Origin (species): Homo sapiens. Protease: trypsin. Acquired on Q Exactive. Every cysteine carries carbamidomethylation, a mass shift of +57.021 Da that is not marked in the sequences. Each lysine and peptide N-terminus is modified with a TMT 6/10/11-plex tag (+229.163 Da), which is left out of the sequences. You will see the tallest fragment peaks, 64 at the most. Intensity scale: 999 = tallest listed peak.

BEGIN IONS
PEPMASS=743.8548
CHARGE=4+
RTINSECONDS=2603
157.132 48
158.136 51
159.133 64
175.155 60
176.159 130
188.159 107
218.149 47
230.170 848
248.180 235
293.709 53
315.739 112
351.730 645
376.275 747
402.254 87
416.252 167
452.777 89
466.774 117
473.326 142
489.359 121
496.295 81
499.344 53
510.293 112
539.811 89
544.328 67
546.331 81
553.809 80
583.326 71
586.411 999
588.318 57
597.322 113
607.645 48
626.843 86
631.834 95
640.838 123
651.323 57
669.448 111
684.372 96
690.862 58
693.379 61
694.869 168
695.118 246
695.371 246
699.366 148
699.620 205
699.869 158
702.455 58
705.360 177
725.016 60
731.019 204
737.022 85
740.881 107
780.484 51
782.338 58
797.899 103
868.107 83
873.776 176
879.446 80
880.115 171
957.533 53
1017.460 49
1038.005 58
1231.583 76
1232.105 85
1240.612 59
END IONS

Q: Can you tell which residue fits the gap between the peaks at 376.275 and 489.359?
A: They sit 113.084 apart, and that matches leucine or isoleucine (L/I) (residue mass 113.084).

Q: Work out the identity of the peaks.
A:
230.170  cleaved tag
293.709  y3(2+)
351.730  b2(2+)
376.275  y1
416.252  b3(2+)
466.774  b4(2+)
489.359  y2
510.293  b5(2+)
553.809  b6(2+)
586.411  y3
588.318  b7-H2O(2+)
597.322  b7(2+)
631.834  b8-H2O(2+)
640.838  b8(2+)
669.448  y4-H3PO4
702.455  b2
705.360  b9(2+)
740.881  b10(2+)
797.899  b11(2+)
957.533  y6-H3PO4

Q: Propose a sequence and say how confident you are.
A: KDETSSSSEANS[Phospho]RCQT[Phospho]PIK
Chance of being right: 0.98